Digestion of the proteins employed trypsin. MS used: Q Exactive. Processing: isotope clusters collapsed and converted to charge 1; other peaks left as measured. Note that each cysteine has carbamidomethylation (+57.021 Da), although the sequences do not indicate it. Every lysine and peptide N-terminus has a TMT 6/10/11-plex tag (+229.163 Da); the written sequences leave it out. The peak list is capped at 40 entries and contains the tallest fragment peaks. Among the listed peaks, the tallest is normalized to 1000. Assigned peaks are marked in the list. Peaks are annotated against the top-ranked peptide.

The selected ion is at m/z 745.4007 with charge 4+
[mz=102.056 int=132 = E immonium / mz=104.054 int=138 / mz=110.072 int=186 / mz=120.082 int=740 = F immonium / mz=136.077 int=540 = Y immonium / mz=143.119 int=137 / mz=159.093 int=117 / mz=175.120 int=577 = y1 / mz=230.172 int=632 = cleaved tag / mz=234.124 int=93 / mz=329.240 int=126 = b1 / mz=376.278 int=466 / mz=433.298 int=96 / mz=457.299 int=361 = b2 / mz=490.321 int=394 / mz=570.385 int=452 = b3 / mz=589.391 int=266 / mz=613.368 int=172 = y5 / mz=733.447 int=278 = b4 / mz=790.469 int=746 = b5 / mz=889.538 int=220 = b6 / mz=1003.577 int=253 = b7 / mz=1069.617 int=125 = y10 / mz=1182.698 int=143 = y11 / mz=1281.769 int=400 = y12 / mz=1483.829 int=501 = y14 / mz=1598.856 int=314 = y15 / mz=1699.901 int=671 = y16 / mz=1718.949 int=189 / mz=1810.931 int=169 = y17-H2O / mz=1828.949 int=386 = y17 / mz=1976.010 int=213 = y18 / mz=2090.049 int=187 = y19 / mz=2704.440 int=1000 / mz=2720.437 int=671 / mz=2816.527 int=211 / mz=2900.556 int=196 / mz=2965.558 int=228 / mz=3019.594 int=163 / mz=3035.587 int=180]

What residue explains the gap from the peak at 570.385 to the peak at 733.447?
That is a gap of 163.062, so it matches tyrosine (Y) (residue mass 163.063).

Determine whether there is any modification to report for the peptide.
Nope.

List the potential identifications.
  VQLYGVNFETDSDVLSAAARPLLDR (almost certain, 99%)

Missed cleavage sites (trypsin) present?
No site was missed.

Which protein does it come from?
OmpA family protein (E6A55_05010, A0AAE5ZCC5), residues 348 to 372; number of other genes with the same peptide: 1.